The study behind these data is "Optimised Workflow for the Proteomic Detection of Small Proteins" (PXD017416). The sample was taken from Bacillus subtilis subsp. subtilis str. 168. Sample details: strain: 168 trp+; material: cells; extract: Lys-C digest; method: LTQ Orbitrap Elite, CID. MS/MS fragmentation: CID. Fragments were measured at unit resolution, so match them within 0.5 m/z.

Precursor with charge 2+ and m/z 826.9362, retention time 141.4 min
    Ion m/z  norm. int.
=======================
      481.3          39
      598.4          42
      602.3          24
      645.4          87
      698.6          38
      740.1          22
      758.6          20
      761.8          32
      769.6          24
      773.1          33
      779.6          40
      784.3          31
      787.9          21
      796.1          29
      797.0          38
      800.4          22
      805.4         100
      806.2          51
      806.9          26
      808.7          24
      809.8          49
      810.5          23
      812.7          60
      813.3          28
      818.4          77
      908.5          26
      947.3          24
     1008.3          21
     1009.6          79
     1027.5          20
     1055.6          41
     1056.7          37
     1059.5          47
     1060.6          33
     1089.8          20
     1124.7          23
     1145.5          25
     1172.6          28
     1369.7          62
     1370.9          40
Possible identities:
* (cam)-IISNLFENALGNYK: 0.40
Measured neutral mass: 1651.858 Da
Assignments:
481.3  y4
779.6  y7
908.5  y8
1055.6  y9
1369.7  y12
598.4  b5
1059.5  b9
1172.6  b10
1060.6  b9 isotope
1370.9  y12 isotope